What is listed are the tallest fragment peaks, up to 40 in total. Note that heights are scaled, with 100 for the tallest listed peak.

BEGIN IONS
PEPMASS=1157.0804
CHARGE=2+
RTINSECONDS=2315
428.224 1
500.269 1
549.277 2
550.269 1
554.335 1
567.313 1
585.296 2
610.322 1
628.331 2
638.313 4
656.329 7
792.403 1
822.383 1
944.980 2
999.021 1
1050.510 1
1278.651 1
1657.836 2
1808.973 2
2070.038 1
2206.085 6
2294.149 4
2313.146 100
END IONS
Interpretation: APEVTSAPVSGPGILDDSATIC(+57.02)R (0.60)
Precursor neutral mass: 2312.146 Da
Explained peaks: 549.277 is y4; 585.296 is b6; 628.331 is a7; 638.313 is b7-H2O; 656.329 is b7; 822.383 is y7; 1050.510 is y9; 1657.836 is y16; 2313.146 is prec

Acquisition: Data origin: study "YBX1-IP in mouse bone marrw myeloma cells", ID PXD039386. Sample organism: Mus musculus. Proteins interacting with YBX1 were immunoprecipitated from total lysate of mouse bone marrow myeloma cells using a YBX1 antibody and identified by mass spectrometry. Proteins were cut into peptides with trypsin. Instrument: Q Exactive HF; fragmentation: CID.